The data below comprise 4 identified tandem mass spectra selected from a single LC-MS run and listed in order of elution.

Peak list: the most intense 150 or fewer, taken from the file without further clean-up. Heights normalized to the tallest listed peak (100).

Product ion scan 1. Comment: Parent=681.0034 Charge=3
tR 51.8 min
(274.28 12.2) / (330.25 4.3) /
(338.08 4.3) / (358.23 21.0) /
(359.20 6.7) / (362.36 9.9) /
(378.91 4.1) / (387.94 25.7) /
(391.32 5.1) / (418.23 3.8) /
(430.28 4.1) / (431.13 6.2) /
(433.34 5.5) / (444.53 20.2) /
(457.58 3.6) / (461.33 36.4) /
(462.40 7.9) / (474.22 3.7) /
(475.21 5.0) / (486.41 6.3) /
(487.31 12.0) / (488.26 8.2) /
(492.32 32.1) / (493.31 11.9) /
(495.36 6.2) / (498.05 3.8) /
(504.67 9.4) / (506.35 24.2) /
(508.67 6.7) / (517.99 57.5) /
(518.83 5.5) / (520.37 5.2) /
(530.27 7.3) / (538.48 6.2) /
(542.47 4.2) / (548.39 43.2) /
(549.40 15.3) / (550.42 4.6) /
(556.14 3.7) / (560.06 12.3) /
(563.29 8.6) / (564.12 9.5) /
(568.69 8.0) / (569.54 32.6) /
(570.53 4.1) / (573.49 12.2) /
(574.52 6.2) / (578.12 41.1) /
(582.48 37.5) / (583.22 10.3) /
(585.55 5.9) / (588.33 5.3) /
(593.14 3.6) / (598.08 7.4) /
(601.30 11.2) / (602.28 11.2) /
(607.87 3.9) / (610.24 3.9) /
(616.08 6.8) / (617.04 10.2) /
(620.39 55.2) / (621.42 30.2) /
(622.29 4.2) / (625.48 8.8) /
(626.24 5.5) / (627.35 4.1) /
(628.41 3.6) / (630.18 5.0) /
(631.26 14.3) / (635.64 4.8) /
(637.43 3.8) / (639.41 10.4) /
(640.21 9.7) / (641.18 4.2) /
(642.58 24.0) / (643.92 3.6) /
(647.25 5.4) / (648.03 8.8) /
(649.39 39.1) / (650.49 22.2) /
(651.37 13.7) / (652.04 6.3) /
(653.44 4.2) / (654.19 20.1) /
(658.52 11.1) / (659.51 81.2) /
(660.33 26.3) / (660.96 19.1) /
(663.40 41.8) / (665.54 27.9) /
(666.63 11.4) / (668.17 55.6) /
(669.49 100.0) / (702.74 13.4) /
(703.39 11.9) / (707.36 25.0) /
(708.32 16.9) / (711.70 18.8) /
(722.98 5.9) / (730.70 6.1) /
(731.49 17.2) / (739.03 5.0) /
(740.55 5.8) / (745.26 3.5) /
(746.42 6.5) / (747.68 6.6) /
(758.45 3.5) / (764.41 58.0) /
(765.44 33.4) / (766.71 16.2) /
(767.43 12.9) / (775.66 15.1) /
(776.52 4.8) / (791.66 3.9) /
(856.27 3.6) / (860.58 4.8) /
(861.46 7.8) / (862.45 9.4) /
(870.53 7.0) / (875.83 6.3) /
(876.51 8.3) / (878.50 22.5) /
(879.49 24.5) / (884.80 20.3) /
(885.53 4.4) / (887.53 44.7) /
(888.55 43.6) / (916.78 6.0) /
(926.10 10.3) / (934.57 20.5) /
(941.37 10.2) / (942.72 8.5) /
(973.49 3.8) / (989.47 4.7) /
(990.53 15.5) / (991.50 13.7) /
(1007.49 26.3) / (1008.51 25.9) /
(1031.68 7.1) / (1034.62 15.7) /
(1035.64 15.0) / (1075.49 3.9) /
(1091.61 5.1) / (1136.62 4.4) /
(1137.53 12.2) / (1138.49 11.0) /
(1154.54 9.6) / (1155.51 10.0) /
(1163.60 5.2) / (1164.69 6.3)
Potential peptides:
#1 (tmtpro)-GVSEPLM(ox)ENGSGAW(diox)VR, probability 90%
Modified residues: a TMTpro tag on the N-terminus, oxidation on M7 and dioxidation on W14
Monoisotopic mass: 2039.9907 Da
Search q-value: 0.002
Marked peaks: y2 274.28, b1 362.36, a2 433.34, b2 461.33, b2 isotope 462.40, y3 492.32, y3 isotope 493.31, a3 520.37, b3 548.39, b3 isotope 549.40, y4 563.29, b8-H2O++ 573.49, y10++ 578.12, b8++ 582.48, y5 620.39, b9++ 639.41, b10++ 668.17, y6 707.36, y7 764.41, y7 isotope 765.44, b13++ 775.66, y8 878.50, b6 887.53, y9 1007.49, b7 1034.62, y10-NH3 1137.53, y10-NH3 isotope 1138.49, y10 1154.54, b8 1163.60

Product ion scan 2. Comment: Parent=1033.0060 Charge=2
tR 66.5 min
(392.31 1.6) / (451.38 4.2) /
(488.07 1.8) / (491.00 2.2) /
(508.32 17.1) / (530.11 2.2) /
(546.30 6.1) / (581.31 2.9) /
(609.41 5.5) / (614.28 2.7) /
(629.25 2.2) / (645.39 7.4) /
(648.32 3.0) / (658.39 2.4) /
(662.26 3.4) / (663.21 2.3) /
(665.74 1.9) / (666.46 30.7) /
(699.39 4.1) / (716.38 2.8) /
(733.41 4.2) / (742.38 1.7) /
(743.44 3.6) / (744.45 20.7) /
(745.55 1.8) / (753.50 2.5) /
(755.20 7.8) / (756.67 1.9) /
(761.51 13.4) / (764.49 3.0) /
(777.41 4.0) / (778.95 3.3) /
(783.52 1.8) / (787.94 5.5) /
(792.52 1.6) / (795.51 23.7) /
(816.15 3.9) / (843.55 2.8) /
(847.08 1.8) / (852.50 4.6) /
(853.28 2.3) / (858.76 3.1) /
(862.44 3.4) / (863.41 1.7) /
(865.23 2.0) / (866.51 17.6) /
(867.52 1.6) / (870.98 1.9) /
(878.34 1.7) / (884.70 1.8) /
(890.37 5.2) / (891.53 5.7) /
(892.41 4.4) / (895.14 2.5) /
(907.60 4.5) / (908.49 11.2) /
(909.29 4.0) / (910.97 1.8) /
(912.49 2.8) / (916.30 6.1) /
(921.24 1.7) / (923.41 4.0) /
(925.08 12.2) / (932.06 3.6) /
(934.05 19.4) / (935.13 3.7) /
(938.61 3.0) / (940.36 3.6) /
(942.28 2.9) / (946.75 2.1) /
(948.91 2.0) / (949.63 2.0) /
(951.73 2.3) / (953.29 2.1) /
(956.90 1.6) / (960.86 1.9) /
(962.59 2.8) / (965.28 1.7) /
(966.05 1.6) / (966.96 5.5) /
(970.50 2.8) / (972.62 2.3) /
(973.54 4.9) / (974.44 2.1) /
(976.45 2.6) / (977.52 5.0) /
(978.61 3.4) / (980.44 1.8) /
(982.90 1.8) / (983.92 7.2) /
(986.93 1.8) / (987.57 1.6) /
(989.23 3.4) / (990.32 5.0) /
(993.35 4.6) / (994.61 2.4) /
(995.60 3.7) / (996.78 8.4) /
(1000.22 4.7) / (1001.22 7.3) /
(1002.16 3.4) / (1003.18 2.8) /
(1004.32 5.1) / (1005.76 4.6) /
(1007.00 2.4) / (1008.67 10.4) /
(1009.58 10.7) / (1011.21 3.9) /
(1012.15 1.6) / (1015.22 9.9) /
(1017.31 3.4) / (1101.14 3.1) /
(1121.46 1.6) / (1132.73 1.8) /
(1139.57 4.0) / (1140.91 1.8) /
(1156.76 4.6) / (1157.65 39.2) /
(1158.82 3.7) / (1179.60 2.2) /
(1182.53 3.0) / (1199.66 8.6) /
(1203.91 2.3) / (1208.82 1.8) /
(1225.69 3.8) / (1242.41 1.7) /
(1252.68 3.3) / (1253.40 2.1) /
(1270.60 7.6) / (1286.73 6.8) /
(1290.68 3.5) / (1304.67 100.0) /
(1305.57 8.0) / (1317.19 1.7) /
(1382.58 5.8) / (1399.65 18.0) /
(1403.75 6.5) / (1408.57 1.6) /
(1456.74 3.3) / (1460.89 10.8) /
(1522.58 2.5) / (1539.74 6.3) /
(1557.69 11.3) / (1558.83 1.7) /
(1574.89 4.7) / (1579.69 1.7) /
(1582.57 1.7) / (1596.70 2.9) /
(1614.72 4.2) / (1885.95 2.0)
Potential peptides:
#1 VVYENGVFMC(cam)AEGTGK(tmtpro), probability 99%
Modified residues: carbamidomethylation on C10 and a TMTpro tag on K16
Monoisotopic mass: 2063.9981 Da
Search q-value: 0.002
Marked peaks: y1 451.38, y2 508.32, y3 609.41, b6-NH3 645.39, b6 662.26, y4 666.46, a7 733.41, b7-H2O 743.44, b7-NH3 744.45, b7-NH3 isotope 745.55, b7 761.51, y12++ 787.94, y5 795.51, y6 866.51, y6 isotope 867.52, b8-NH3 891.53, b8 908.49, b8 isotope 909.29, y14-H2O++ 925.08, y14++ 934.05, y7-H2O 1008.67, y7-NH3 1009.58, y8-H2O 1139.57, y8 1157.65, y8 isotope 1158.82, b10-NH3 1182.53, b10 1199.66, b11-H2O 1252.68, b11 1270.60, y9-H2O 1286.73, y9 1304.67, y9 isotope 1305.57, b12-NH3 1382.58, b12 1399.65, y10 1403.75, b13 1456.74, y11 1460.89, b14-H2O 1539.74, b14 1557.69, b14 isotope 1558.83, y12 1574.89, b15-H2O 1596.70, b15 1614.72

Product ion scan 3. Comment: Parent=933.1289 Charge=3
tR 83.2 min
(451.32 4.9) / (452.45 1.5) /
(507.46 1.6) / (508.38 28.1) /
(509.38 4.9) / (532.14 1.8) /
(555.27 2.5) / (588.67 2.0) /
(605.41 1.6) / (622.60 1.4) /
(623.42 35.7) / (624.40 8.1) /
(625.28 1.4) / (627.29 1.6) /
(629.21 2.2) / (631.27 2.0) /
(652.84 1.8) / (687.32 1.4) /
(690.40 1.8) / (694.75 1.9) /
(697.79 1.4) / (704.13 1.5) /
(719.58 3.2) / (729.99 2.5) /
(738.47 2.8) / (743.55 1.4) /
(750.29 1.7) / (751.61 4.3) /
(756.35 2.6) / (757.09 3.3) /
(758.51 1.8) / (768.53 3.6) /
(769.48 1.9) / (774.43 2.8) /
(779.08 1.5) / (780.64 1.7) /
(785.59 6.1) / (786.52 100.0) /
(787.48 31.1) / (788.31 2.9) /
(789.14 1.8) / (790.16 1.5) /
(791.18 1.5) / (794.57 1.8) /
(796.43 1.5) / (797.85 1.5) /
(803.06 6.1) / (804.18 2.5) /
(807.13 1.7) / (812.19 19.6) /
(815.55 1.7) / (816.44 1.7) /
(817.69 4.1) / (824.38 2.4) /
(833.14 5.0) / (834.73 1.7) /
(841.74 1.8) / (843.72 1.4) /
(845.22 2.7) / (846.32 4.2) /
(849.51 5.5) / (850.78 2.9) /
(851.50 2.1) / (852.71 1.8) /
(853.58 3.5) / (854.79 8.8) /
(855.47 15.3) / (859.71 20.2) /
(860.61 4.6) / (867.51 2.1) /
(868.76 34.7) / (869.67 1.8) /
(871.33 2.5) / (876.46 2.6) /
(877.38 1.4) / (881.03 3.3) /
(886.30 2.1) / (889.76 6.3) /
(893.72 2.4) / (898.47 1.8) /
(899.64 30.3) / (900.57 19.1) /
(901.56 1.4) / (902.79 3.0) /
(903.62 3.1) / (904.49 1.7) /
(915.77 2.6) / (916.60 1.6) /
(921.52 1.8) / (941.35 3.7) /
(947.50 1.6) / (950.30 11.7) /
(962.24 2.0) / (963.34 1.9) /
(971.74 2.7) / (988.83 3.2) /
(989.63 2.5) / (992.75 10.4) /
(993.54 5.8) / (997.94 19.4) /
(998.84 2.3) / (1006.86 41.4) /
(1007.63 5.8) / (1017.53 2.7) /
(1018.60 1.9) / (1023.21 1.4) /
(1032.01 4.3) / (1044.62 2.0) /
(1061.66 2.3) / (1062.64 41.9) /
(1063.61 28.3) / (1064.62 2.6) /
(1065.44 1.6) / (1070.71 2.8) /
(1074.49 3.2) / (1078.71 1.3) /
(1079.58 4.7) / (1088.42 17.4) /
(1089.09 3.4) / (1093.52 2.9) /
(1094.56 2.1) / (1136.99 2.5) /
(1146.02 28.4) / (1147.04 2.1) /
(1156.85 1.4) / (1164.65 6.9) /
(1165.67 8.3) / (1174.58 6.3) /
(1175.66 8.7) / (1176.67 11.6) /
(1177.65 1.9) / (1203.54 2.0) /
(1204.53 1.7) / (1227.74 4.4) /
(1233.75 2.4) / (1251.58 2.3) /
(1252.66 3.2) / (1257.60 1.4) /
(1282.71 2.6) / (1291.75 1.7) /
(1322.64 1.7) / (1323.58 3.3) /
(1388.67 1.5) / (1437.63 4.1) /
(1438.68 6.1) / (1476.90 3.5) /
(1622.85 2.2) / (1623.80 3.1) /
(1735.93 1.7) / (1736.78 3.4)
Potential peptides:
#1 FSPDGNRFATASADGQIYIYDGK(tmtpro), probability 99%
Modified residues: a TMTpro tag on K23
Monoisotopic mass: 2796.3680 Da
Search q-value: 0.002
Marked peaks: y1 451.32, y1 isotope 452.45, y2 508.38, y2 isotope 509.38, y3 623.42, y3 isotope 624.40, b14++ 719.58, y4-H2O 768.53, y4-H2O isotope 769.48, b7 774.43, y4 786.52, y4 isotope 787.48, b16++ 812.19, y12++ 817.69, y21+++ 855.47, b17-H2O++ 859.71, b17++ 868.76, y5 899.64, y5 isotope 900.57, b18++ 950.30, b19-H2O++ or b19-NH3++ 997.94, b19++ 1006.86, y6-H2O 1044.62, y6 1062.64, y6 isotope 1063.61, b20++ 1088.42, b10 1093.52, b10 isotope 1094.56, b21++ 1146.02, b11 1164.65, y7 1175.66, b12 1251.58, b14 1437.63, b16 1622.85

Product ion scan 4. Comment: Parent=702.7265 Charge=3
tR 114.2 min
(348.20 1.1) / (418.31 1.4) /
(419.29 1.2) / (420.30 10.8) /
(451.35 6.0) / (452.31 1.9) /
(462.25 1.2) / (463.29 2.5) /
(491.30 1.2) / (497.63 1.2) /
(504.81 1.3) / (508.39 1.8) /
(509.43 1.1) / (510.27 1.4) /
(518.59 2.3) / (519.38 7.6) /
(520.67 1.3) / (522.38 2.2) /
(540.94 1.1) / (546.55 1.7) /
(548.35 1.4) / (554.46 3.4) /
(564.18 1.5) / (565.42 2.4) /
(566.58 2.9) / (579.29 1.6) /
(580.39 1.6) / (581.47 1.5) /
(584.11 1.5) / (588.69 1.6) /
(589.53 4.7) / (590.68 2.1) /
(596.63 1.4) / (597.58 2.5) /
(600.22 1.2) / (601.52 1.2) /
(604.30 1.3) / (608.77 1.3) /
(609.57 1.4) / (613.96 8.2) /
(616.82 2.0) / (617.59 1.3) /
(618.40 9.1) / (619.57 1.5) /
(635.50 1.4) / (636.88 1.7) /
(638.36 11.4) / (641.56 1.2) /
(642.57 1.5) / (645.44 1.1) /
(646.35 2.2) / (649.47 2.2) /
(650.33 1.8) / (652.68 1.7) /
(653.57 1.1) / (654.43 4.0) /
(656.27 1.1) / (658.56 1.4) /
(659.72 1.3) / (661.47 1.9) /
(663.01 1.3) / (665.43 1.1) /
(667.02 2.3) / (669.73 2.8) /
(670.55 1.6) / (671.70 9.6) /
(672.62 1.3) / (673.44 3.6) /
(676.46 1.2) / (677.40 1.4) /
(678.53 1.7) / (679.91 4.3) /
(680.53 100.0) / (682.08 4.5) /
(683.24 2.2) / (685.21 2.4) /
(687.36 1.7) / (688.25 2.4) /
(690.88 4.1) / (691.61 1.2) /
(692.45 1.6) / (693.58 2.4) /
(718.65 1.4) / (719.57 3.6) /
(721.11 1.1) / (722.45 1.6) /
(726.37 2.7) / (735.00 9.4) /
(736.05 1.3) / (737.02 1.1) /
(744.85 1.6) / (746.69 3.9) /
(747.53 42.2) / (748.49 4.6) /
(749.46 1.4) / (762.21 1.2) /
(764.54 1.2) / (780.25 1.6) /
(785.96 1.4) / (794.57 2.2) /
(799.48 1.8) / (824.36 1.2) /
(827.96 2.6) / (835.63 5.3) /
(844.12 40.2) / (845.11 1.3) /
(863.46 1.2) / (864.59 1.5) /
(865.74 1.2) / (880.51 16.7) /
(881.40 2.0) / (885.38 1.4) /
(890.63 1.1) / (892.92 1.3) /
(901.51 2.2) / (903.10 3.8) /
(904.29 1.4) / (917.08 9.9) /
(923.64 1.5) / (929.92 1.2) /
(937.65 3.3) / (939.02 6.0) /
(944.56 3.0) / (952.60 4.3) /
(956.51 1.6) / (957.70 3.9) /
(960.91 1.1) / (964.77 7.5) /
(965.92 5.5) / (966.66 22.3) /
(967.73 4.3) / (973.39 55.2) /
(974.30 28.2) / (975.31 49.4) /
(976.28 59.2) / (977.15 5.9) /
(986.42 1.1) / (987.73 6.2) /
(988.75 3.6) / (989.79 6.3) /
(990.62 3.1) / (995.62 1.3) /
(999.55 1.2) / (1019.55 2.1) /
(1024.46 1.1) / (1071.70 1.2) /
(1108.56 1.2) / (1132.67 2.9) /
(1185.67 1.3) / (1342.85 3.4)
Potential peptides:
#1 (tmtpro)-DVVEPLLRPQW(diox)YVR, probability 90%
Modified residues: a TMTpro tag on the N-terminus and dioxidation on W11
Monoisotopic mass: 2105.1594 Da
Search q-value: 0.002
Marked peaks: b1 420.30, b2 519.38, b8++ 613.96, b3 618.40, b3 isotope 619.57, y4-NH3 638.36, y10++ 680.53, b4 747.53, b4 isotope 748.49, y12++ 794.57, y13++ 844.12, y6 880.51, y6 isotope 881.40, b12++ 917.08, b13++ 966.66, y7-NH3 1019.55, y8-NH3 1132.67

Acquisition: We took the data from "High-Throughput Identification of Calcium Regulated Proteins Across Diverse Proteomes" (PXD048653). Species: Homo sapiens. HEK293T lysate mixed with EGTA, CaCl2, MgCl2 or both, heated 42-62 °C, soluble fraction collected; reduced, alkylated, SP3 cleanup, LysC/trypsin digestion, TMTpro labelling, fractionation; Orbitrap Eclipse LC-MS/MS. Recorded for this sample: strain: HEK293T; material: cell lysate, soluble fraction after heating; treatment: thermal gradient 42-62 °C (PISA); fraction: 2. Protease for the digest: trypsin. Spectra from Orbitrap Eclipse, fragmentation method CID. Fragment tolerance: 0.5 m/z.